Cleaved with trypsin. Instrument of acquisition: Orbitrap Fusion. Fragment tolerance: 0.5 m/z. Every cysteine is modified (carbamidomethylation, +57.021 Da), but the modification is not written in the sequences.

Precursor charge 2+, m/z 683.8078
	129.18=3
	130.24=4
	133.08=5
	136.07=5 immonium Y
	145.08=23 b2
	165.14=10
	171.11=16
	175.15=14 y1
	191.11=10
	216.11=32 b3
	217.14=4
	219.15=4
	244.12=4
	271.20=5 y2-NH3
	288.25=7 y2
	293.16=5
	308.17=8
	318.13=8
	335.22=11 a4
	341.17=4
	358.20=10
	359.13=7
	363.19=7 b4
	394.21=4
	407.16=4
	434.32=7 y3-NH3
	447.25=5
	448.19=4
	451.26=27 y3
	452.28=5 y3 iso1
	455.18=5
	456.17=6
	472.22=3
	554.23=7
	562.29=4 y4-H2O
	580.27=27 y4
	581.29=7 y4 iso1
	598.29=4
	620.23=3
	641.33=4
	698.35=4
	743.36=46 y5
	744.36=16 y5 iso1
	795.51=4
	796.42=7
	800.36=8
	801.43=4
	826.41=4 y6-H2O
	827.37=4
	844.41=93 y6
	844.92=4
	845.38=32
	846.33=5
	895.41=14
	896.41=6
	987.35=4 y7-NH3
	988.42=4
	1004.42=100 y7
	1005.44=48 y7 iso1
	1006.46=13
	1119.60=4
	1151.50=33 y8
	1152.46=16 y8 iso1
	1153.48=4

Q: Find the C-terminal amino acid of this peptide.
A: Arginine, symbol R.

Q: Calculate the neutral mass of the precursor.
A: 1365.601 Da, which is the difference m/z − 1.00728 multiplied by 2.

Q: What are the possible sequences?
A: SGAFCTYEYIR
Probability: 99%
Alternative assignments: -

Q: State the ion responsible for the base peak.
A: Assignment for m/z 1004.42: y7, i.e. the last 7 residues (CTYEYIR), charge 1+.

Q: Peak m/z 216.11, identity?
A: Ion b3 is the peak at m/z 216.11: the first 3 residues (SGA), charge 1+.

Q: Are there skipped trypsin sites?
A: Zero.

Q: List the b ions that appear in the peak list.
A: b2, b3 and b4.